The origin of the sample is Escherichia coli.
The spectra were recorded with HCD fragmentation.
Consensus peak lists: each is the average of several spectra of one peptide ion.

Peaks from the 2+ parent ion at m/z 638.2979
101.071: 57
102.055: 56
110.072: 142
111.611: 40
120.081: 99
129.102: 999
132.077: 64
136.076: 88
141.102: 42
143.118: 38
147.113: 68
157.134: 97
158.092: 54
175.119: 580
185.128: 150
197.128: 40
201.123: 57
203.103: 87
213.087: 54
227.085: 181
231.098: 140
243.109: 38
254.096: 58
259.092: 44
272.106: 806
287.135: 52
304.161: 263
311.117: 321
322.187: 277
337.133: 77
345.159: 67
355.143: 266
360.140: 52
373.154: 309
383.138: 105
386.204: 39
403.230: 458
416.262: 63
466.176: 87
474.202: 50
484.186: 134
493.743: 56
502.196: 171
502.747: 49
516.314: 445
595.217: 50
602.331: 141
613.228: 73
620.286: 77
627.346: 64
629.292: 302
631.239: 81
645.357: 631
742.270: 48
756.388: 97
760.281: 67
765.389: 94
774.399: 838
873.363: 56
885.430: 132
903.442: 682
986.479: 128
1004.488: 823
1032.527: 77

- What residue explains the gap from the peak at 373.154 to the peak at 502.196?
  For a gap of 129.042, the match is glutamate (E), with residue mass 129.043.

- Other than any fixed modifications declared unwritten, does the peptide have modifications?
  Yes: cyclised carbamidomethylation on C1.

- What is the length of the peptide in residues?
  Residue count: 10.

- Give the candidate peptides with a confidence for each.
  C[Pyro-carbamidomethyl]KTEEEIVER (confident, 99%)

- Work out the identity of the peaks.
  y6 (774.399); y8 (1004.488); b2 (272.106); y7 (903.442); y5 (645.357); y1 (175.119); y3 (403.230); y4 (516.314); b3 (373.154); prec-H2O 2+ (629.292); b3-H2O (355.143); y2 (304.161); b4 (502.196); internal TE (231.098); b4-H2O (484.186); y7-H2O (885.430); y8-H2O (986.479); y6-H2O (756.388); internal TE-CO (203.103); b5 (631.239); b5-H2O (613.228); b6 (760.281); a3 (345.159); y5-H2O (627.346); b2-H2O (254.096); b7 (873.363); imm. E (102.055); y8-H2O 2+ (493.743); internal TE-H2O (213.087); y1-NH3 (158.092); internal TEE (360.140); y2-NH3 (287.135); a4 (474.202); y8 2+ (502.747); b6-H2O (742.270); internal EE (259.092); y3-NH3 (386.204)

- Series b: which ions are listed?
  b2, b3, b4, b5, b6 and b7.

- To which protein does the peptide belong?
  Bifunctional protein HldE (hldE, P76658), residues 206 to 215.